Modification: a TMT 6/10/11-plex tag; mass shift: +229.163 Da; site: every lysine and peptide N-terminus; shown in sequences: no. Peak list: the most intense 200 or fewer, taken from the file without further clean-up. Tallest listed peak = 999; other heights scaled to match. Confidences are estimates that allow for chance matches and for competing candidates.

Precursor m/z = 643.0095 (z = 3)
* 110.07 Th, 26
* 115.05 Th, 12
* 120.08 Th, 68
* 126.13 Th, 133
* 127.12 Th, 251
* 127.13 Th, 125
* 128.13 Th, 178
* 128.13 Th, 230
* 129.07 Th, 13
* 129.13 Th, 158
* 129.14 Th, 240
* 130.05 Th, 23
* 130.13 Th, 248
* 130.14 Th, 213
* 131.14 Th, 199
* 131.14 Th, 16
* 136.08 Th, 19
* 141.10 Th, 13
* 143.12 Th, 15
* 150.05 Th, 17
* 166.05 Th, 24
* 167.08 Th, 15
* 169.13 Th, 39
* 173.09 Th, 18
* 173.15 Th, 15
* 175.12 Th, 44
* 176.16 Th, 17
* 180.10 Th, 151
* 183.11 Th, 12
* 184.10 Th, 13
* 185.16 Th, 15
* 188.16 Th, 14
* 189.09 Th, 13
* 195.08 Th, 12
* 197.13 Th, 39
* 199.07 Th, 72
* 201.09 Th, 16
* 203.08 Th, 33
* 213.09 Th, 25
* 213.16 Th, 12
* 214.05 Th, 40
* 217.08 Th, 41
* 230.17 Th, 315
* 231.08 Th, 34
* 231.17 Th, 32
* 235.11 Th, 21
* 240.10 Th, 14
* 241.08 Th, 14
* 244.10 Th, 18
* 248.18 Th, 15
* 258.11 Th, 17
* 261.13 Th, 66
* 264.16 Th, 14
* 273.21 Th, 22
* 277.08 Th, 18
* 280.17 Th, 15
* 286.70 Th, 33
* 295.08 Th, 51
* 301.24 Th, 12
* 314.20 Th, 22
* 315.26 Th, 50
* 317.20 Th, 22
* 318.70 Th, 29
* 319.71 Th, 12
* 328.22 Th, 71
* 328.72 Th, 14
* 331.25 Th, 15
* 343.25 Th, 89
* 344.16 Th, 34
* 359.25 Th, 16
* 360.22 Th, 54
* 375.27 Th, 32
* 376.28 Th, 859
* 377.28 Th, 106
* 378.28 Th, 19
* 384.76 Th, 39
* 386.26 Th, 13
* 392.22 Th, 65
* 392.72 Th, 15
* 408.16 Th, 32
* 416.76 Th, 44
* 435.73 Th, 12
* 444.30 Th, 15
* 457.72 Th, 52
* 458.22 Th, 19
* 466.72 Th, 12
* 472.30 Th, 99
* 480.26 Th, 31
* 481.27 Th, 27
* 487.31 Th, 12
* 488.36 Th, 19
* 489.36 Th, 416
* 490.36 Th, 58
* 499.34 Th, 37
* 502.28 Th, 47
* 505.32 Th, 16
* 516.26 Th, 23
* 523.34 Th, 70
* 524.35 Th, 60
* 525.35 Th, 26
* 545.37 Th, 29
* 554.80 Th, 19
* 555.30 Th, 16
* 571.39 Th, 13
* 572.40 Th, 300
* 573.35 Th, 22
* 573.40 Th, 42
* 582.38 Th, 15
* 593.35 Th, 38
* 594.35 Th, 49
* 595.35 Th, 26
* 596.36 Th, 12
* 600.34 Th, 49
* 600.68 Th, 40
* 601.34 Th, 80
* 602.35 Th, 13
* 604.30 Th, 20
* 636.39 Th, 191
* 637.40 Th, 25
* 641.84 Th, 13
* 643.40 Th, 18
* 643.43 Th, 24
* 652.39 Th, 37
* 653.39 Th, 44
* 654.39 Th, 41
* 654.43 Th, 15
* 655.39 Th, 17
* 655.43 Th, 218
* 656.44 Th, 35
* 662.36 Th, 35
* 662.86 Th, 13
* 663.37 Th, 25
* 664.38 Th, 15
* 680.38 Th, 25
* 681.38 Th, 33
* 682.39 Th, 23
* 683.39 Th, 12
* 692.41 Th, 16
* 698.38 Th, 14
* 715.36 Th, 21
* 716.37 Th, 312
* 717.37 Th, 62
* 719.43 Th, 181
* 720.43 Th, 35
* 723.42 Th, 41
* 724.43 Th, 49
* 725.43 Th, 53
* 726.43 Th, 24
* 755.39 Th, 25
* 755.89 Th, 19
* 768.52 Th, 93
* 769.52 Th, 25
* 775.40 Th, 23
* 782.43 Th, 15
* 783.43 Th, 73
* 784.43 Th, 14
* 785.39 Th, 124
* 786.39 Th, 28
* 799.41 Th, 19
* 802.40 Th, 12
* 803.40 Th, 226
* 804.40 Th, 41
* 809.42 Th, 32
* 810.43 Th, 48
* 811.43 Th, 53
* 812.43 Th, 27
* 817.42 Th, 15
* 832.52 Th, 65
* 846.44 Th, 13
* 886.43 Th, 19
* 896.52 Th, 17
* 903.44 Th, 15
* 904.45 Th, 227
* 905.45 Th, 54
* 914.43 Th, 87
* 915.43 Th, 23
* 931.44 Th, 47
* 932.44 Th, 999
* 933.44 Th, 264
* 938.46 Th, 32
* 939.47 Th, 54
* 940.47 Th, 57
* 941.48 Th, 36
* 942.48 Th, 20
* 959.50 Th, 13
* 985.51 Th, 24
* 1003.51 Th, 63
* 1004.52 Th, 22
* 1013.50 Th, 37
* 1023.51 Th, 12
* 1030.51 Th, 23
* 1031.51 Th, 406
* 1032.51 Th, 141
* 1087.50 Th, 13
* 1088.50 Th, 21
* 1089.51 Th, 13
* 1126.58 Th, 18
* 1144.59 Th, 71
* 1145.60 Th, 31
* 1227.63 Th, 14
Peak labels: 376.28 -> y1 | 489.36 -> y2 | 636.39 -> y3 | 318.70 -> y3²⁺ | 783.43 -> y4 | 392.22 -> y4²⁺ | 896.52 -> y5 | 343.25 -> b1 | 472.30 -> b2 | 601.34 -> b3 | 716.37 -> b4 | 803.40 -> b5 | 932.44 -> b6 | 1031.51 -> b7 | 1144.59 -> b8 | 359.25 -> y1-NH3 | 572.40 -> y3-CH4SO | 286.70 -> y3-CH4SO²⁺ | 719.43 -> y4-CH4SO | 360.22 -> y4-CH4SO²⁺ | 832.52 -> y5-CH4SO | 785.39 -> b5-H2O | 914.43 -> b6-H2O | 1013.50 -> b7-H2O | 1126.58 -> b8-H2O | 1227.63 -> b9-CH4SO | 315.26 -> a1 | 444.30 -> a2 | 573.35 -> a3 | 775.40 -> a5 | 904.45 -> a6 | 1003.51 -> a7 | 185.16 -> int. VL-CO | 189.09 -> int. SE-CO | 199.07 -> int. SE-H2O | 213.16 -> int. VL | 217.08 -> int. SE | 261.13 -> int. LM[Oxidation] | 295.08 -> int. M[Oxidation]M[Oxidation] | 408.16 -> int. LM[Oxidation]M[Oxidation] | 230.17 -> cleaved tag | 126.13 -> tag reporter | 127.12 -> tag reporter | 127.13 -> tag reporter | 128.13 -> tag reporter | 128.13 -> tag reporter | 129.13 -> tag reporter | 129.14 -> tag reporter | 130.13 -> tag reporter | 130.14 -> tag reporter | 131.14 -> tag reporter | 131.14 -> tag reporter | 231.17 -> cleaved tag isotope | 377.28 -> y1 isotope | 378.28 -> y1 2nd isotope | 392.72 -> y4²⁺ isotope | 490.36 -> y2 isotope | 573.40 -> y3-CH4SO isotope | 602.35 -> b3 isotope | 637.40 -> y3 isotope | 717.37 -> b4 isotope | 720.43 -> y4-CH4SO isotope | 784.43 -> y4 isotope | 786.39 -> b5-H2O isotope | 804.40 -> b5 isotope | 905.45 -> a6 isotope | 915.43 -> b6-H2O isotope | 933.44 -> b6 isotope | 1004.52 -> a7 isotope | 1032.51 -> b7 isotope | 1145.60 -> b8 isotope
Assignment: IEEDSEVLM[Oxidation]M[Oxidation]IK
Confidence in the match: 0.99
Other possibilities: none close
Share of listed intensity explained: 71% | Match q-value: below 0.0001 | Neutral mass: 1926.007 Da

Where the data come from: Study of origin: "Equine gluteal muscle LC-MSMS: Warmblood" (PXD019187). Source species: Equus caballus. The sample: strain: Warmblood; material: gluteus medius muscle; mixed groups: myofibrillar myopathy and control horses in one TMT10 set; extract: RIPA buffer protein extract, tryptic peptides. The protease used was trypsin. For these measurements the instrument was Q Exactive HF.